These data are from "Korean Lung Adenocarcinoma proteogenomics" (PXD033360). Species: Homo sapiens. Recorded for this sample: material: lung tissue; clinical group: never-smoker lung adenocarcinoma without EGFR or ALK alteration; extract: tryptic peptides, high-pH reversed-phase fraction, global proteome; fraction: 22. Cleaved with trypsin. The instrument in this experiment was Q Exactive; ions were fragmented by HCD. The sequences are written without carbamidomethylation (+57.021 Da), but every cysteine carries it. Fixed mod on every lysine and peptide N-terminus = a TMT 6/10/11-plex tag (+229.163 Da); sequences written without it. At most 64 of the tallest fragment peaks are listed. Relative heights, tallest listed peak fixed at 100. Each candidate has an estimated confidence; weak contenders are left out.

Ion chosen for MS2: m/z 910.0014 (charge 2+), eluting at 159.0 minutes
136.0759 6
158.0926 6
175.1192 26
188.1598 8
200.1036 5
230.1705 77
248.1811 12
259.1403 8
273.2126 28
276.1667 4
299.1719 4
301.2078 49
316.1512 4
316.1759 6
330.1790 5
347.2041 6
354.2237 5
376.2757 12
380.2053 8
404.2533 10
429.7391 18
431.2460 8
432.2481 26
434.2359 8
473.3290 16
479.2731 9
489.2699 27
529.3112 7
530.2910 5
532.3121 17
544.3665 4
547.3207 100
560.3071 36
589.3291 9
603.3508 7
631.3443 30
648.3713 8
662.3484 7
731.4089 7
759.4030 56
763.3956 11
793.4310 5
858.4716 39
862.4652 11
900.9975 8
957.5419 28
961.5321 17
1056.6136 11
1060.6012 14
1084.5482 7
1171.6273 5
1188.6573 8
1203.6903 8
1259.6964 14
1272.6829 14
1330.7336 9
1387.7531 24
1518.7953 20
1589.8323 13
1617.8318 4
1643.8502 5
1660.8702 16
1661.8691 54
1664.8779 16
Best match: AMGAAQVVVTDLSATR, 99%
Backbone bonds with an ion: 15 of 15 | Stretches of unproven order: none
Fragment annotation: 158.0926 y1-NH3; 175.1192 y1; 200.1036 internal AQ; 230.1705 tag ion; 259.1403 y2-NH3; 273.2126 a1; 276.1667 y2; 299.1719 internal AQV; 301.2078 b1; 316.1512 internal VTD; 330.1790 y3-NH3; 347.2041 y3; 404.2533 a2; 432.2481 b2; 434.2359 y4; 489.2699 b3; 529.3112 y5-H2O; 530.2910 y5-NH3; 532.3121 a4; 547.3207 y5; 560.3071 b4; 603.3508 a5; 631.3443 b5; 662.3484 y6; 731.4089 a6; 759.4030 b6; 763.3956 y7; 858.4716 b7; 862.4652 y8; 900.9975 p-H2O^2; 957.5419 b8; 961.5321 y9; 1056.6136 b9; 1060.6012 y10; 1171.6273 y11-NH3; 1188.6573 y11; 1259.6964 y12; 1272.6829 b11; 1330.7336 y13; 1387.7531 y14; 1518.7953 y15